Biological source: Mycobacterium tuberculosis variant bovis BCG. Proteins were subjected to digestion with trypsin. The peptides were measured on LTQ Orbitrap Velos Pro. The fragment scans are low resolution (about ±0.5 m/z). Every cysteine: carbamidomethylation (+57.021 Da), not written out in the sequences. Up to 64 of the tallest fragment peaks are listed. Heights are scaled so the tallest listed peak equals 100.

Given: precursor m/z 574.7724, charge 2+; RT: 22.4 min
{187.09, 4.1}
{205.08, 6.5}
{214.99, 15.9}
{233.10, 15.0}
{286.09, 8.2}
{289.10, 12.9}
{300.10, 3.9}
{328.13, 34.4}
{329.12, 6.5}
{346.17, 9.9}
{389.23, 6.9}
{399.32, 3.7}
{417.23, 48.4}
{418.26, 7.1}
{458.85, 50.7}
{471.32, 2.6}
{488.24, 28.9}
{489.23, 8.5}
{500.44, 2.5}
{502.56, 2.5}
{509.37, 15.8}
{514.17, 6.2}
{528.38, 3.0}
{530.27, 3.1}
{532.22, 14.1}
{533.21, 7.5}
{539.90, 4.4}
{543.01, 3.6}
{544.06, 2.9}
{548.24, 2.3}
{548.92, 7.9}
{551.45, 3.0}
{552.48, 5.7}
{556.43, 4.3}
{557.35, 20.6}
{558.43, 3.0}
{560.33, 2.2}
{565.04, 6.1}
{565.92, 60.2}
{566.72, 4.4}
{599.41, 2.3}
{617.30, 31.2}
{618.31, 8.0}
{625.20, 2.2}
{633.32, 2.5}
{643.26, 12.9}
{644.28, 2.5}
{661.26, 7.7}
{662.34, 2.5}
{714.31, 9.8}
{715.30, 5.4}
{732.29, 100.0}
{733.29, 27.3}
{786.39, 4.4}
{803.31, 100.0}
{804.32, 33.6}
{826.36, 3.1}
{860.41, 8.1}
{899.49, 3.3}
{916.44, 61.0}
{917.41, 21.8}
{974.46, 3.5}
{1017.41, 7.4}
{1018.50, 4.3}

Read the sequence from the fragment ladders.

Converting the precursor at m/z 574.7724 (2+) to neutral mass gives 1147.530 Da.

From the C-terminus, the y series, with water plus one proton (19.018) as its origin:
y2 289.10: +270.08 = a gap that could be N + R
y4 488.24: +199.14 = a gap that could be A + K/Q
y5 617.30: +129.06 = E
y6 732.29: +114.99 = D
y7 803.31: +71.02 = A
y8 916.44: +113.13 = L/I
y9 1017.41: +100.97 = T
MH+ exceeds the last y ion by 131.13, corresponding to M

b-ion ladder, read starting at the N-terminus, from a single proton (1.007):
b2 233.10: +232.09 = a gap that could be M + T
b3 346.17: +113.07 = L/I
b? 532.22: +186.05 = a gap that could be W, or A + D, or E + G, or S + V
b? 661.26: +129.04 = E
b? 860.41: +199.15 = a gap that could be A + K/Q
b? 974.46: +114.05 = N
Step from the last b ion to MH+ less water: 156.07 = R

Putting the steps together: MTLADE[gap 199.15]NR. This is not a full sequence. L is written for L/I.

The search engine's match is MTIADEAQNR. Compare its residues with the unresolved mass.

AQ accounts for the 199.15 gap (calc. 199.096).
Calculated mass 1147.529 Da; observed 1147.530 Da.

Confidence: near certain, 99%
Annotated peaks:
289.10 y2+
488.24 y4+
617.30 y5+
732.29 y6+
803.31 y7+
916.44 y8+
458.85 y8++
1017.41 y9+
509.37 y9++
233.10 b2+
346.17 b3+
532.22 b5+
661.26 b6+
860.41 b8+
974.46 b9+
786.39 y7-NH3+
899.49 y8-NH3+
214.99 b2-H2O+
328.13 b3-H2O+
514.17 b5-H2O+
643.26 b6-H2O+
205.08 a2+
389.23 a4+
633.32 a6+
417.23 y3+ or b4+
714.31 b7-H2O+ or y6-H2O+
565.92 precursor-H2O++
489.23 y4+ M+1
618.31 y5+ M+1
644.28 b6-H2O+ M+1
662.34 b6+ M+1
733.29 y6+ M+1
804.32 y7+ M+1
917.41 y8+ M+1
1018.50 y9+ M+1